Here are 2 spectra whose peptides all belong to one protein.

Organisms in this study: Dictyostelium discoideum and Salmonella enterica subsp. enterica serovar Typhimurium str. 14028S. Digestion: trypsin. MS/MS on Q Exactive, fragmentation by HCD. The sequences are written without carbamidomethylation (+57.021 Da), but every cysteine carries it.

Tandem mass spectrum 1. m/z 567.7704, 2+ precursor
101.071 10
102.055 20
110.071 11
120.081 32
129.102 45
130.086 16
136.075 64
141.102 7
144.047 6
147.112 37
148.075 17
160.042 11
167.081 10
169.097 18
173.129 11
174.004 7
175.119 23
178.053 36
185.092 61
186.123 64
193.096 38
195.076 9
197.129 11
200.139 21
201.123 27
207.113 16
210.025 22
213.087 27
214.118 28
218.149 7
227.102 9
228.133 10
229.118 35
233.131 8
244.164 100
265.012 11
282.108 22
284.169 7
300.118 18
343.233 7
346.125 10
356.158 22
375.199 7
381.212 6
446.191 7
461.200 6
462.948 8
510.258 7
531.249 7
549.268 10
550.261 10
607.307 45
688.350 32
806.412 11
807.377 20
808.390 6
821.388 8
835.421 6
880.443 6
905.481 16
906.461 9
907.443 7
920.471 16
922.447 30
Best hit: DPSFSQ[Deamidated]EVPK - good
Interpreted peaks:
102.055 imm. E
120.081 imm. F
129.102 y1-H2O+
130.086 y1-NH3+
147.112 y1+
185.092 a2+
195.076 b2-H2O+
213.087 b2+
244.164 y2+
282.108 b3-H2O+
300.118 b3+
343.233 y3+
346.125 internal SQ[Deamidated]E
510.258 y9++
688.350 y6+
835.421 y7+
922.447 y8+

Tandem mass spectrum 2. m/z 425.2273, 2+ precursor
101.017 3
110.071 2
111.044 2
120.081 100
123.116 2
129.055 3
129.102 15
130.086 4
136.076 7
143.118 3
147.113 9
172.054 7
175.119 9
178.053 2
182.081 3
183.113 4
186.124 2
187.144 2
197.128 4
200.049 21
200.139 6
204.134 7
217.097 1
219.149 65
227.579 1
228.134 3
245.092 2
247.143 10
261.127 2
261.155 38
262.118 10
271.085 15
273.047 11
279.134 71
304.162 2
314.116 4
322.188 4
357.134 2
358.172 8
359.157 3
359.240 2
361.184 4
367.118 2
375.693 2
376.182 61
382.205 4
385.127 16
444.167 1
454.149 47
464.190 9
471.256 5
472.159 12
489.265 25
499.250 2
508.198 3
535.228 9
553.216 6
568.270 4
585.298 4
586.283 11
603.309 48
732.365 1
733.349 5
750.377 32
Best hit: VFNLN[Deamidated]GGK - firm
Interpreted peaks:
120.081 imm. F
129.102 y1-H2O+
130.086 y1-NH3+
147.113 y1+
186.124 y2-H2O+
200.139 internal NL-CO
204.134 y2+
219.149 a2+
228.134 internal NL
247.143 b2+
261.155 y3+
262.118 internal FN
358.172 y4-H2O+
359.157 y4-NH3+
361.184 b3+
375.693 y7++
376.182 y4+
489.265 y5+
586.283 y6-NH3+
603.309 y6+
733.349 y7-NH3+
750.377 y7+

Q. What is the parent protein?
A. WD40 repeat-containing protein (DDB_G0293070, Q54CB5, Dictyostelium discoideum).